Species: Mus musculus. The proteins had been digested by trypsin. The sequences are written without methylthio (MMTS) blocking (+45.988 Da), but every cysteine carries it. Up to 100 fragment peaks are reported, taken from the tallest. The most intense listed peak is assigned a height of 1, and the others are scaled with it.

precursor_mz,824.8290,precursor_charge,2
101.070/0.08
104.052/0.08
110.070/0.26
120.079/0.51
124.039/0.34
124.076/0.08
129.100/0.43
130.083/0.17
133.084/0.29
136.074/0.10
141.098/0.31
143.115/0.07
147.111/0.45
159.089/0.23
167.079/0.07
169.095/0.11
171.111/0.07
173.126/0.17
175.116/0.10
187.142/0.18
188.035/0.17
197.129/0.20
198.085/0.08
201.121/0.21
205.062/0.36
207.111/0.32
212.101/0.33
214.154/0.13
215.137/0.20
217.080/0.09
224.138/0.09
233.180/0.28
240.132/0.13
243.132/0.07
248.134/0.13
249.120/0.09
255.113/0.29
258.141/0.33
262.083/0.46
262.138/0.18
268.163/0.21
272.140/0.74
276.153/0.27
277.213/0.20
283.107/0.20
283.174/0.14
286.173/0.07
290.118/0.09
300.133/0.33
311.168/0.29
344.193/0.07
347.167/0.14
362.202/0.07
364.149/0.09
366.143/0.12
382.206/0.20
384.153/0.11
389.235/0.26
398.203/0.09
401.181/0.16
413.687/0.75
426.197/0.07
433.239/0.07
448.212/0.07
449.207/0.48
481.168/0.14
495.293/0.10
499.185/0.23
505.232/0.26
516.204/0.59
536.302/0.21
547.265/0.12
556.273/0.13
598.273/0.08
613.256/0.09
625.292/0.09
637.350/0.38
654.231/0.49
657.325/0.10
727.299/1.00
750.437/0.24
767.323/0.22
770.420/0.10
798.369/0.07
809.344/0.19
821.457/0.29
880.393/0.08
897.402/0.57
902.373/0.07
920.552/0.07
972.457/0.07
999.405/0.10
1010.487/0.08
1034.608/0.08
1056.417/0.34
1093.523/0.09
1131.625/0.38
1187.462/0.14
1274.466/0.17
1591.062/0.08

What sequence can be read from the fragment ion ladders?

The precursor's neutral mass is 1647.643 Da, given m/z 824.8290 and charge 2+.

For the y series, read from the C-terminus and start from water plus a proton (19.018):
y1 147.111: +128.093 = K
y2 262.138: +115.027 = D
y3 448.212: +186.074 = W
y4 505.232: +57.020 = G
y5 654.231: +148.999 = C(+45.99)
y6 767.323: +113.092 = L/I
y8 999.405: +232.082 = maybe M + T; order not shown
y9 1056.417: +57.012 = G
y10 1187.462: +131.045 = M
Last y -> MH+ (whole peptide): 461.19 = an unread stretch

Starting from a proton (1.007), the b series reads from the N-terminus:
b2 205.062: +204.055 = maybe G + M(+15.99); order not shown
b3 262.083: +57.021 = G

Across the two ladders, b 262.083 to the complement of y 1187.462: 200.11 = maybe L/I + S, or T + V; order not shown

That gives [gap 204.055]G[gap 200.11]MG[gap 232.082]LCGWDK; these steps do not settle the rest. L stands for leucine or isoleucine, which have the same mass.

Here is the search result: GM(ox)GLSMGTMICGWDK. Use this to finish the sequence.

204.055 = GM(ox) (calculated 204.057)
200.11 = LS (calculated 200.116)
232.082 = TM (calculated 232.088)
Its calculated mass is 1647.659 Da, and the precursor gives 1647.643.

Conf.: 99%
Peak identities:
Imm-M: 104.052
y_1-H2O: 129.100
y_1-NH3: 130.083
y_1: 147.111
Imm-W: 159.089
b_3-CH4SO: 198.085
b_2: 205.062
b_3: 262.083
y_2: 262.138
b_4-CH4SO: 311.168
y_3: 448.212
y_4: 505.232
y_5: 654.231
y_6: 767.323
y_8: 999.405
y_9: 1056.417
y_10: 1187.462
y_11: 1274.466